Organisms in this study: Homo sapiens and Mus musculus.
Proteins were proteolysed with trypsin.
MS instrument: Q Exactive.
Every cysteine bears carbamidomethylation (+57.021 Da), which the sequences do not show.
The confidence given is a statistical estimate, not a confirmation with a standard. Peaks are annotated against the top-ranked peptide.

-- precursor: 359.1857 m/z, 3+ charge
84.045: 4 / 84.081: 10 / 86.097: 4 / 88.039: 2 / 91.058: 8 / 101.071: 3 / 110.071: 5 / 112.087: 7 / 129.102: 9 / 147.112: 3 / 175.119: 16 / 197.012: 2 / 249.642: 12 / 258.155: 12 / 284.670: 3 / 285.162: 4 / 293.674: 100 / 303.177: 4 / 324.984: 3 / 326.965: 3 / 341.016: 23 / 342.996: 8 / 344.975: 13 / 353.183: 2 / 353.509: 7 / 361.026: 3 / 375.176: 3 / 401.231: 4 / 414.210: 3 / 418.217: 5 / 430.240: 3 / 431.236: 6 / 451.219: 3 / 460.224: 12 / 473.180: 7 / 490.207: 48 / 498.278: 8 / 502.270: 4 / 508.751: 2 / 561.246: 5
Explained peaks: 88.039 -> imm D, 112.087 -> imm R-NH3, 175.119 -> y1, 249.642 -> y4-NH3++, 258.155 -> y4++, 284.670 -> y5-H2O++, 285.162 -> y5-NH3++, 293.674 -> y5++, 353.183 -> parent-H2O+++, 353.509 -> parent-NH3+++, 451.219 -> b8++, 460.224 -> y8++, 473.180 -> b4-NH3, 490.207 -> b4, 498.278 -> y4-NH3, 561.246 -> b5
Sequences that fit:
  RSMDAPSRR (almost certain)
Modified residues: none
Elemental formula: C41H74N18O14S
Calculated monoisotopic mass: 1074.5353 Da
Precursor mass error: +0.0 ppm
Explained intensity: 65%
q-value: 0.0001
Source protein: U2 snRNP-associated SURP motif-containing protein (U2SURP, O15042)
Protein positions: 243-251
Taxon: Homo sapiens
Neutral mass: 1074.535 Da